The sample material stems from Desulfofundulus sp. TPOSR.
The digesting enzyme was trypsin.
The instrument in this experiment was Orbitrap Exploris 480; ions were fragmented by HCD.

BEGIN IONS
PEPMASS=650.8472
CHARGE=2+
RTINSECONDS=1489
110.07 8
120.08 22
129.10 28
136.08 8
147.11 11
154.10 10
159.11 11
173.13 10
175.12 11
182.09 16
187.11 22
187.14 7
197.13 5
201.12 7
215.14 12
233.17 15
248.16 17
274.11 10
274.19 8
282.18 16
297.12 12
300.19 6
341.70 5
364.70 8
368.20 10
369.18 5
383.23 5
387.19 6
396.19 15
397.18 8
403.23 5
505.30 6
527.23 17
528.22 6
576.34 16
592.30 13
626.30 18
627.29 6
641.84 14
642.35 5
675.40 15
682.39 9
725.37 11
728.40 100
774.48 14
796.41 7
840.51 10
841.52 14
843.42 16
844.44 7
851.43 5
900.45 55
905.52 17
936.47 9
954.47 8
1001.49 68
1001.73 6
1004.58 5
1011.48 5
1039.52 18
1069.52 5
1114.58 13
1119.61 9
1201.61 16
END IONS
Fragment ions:
| m/z | ion |
|---|---|
| 175.12 | y1+ +R |
| 274.19 | y2+ +V |
| 403.23 | y3+ +E |
| 728.40 | y6+ +PVE |
| 364.70 | y6++ |
| 843.42 | y7+ +D |
| 900.45 | y8+ +G |
| 1001.49 | y9+ +T |
| 1114.58 | y10+ +L |
| 1201.61 | y11+ +S |
| 187.11 | b2+ +VS |
| 300.19 | b3+ +L |
| 592.30 | y11-H2O++ |
| 282.18 | b3-H2O+ |
| 383.23 | b4-H2O+ |
| 159.11 | a2+ |
| 641.84 | prec-H2O++ |
| 173.13 | internal SL-CO |
| 187.14 | internal LT-CO |
| 197.13 | internal PV |
| 201.12 | internal SL |
| 215.14 | internal LT |
| 274.11 | internal TGD |
| 369.18 | internal GDPV |
| 387.19 | internal LTGD |
Putative peptide: VSLTGDPVEEVR
Conf.: 99%
Lower-ranked matches: n/a
Elemental formula: C55H93N15O21
Calculated monoisotopic mass: 1299.6670 Da
Error: +9.8 ppm
Share of listed intensity explained: 51%
Backbone bonds with an ion: 9 of 11
Observed mass: 1299.680 Da